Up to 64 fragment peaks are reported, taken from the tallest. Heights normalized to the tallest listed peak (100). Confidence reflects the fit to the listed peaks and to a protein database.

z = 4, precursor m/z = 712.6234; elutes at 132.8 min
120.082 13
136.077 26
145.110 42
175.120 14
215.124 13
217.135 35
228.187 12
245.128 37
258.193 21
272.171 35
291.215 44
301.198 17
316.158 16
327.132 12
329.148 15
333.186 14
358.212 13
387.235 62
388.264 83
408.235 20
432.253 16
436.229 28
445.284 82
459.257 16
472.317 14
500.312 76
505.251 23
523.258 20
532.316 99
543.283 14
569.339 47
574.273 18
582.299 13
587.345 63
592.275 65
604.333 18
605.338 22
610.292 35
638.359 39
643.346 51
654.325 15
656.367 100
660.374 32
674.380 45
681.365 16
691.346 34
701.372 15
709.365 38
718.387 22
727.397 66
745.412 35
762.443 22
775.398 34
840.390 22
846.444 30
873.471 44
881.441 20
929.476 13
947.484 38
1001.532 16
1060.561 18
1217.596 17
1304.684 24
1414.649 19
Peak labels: imm. F 120.082, int. PF 245.128, b1 258.193, y1 291.215, int. LPF 358.212, b2 387.235, y2 388.264, y3 445.284, int. PFIT 459.257, a3 472.317, b3 500.312, y4 532.316, b4-H2O 569.339, b4 587.345, y5-NH3 643.346, b5-H2O 656.367, y5 660.374, b5 674.380, b6-H2O 727.397, b6 745.412, y6 775.398, y7 846.444, b7 873.471, y8-H2O 929.476, y8 947.484, b8 1001.532, y9 1060.561, b10 1217.596, y11 1304.684
Interpretation: (+144.10)-IELSSAQQTDVNLPFITADQSGPK(+144.10)
Chance of being right: 0.99
Chemical formula: C119[13C]6H203N31[15N]2O42 | Explained intensity: 60% | Cleavages seen: 19 of 23 | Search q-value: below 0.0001 | Protein match: Chaperone protein DnaK (dnaK, B5ENA3) | Order not fixed by the main ion series: T9-D10, V11-L13, P14-F15

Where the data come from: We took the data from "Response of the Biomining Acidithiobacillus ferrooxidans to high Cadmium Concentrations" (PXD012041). The sample material stems from Acidithiobacillus ferrooxidans ATCC 53993. Recorded for this sample: strain: ATCC 53993; material: cells; itraq mix: control (114), adapted to 100 mM CdSO4 (115), 60 min shock in 75 mM CdSO4 (116). The protein sample was treated with trypsin for digestion. The peptides were measured on TripleTOF 5600.